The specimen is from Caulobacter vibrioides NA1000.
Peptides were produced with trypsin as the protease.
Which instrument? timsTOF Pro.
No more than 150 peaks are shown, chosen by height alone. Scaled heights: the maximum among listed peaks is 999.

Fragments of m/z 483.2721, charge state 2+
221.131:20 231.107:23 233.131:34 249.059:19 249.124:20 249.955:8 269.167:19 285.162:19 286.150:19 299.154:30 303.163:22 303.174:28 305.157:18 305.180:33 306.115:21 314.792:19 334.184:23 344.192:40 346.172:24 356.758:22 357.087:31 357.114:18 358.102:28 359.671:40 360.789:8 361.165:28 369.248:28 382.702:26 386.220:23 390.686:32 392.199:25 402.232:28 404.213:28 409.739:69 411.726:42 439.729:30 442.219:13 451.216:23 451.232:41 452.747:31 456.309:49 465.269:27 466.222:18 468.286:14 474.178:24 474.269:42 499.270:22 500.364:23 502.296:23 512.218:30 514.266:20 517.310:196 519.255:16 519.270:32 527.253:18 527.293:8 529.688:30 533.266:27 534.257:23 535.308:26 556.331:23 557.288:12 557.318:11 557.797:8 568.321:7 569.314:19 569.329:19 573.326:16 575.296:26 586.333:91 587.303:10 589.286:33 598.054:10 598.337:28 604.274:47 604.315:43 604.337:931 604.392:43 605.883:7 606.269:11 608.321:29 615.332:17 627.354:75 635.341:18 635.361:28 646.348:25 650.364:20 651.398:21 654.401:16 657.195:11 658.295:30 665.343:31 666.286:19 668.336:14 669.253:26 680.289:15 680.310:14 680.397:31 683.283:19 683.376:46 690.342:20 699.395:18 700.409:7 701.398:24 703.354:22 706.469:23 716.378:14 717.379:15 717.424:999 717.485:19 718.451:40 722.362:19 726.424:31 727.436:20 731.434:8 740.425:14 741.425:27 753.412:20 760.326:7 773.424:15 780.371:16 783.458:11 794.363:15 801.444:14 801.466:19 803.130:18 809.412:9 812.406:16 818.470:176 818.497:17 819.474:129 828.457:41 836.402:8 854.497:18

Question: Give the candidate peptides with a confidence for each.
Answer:
1. FTLSTLQR | 0.98

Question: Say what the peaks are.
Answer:
| m/z | ion |
|---|---|
| 303.174 | y2 |
| 517.310 | y4 |
| 604.337 | y5 |
| 717.424 | y6 |
| 818.470 | y7 |
| 409.739 | y7^2+ |
| 249.124 | b2 |
| 286.150 | y2-NH3 |
| 586.333 | y5-H2O |
| 587.303 | y5-NH3 |
| 700.409 | y6-NH3 |
| 801.444 | y7-NH3 |
| 344.192 | b3-H2O |
| 773.424 | b7-H2O |
| 221.131 | a2 |
| 474.269 | parent-H2O^2+ |
| 819.474 | y7 iso1 |

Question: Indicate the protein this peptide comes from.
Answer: NrtR DNA-binding winged helix domain-containing protein (CCNA_01517, A0A0H3C851), residues 270 to 277.

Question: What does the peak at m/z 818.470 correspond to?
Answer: m/z 818.470, ion y7, the last 7 residues (TLSTLQR), charge 1+.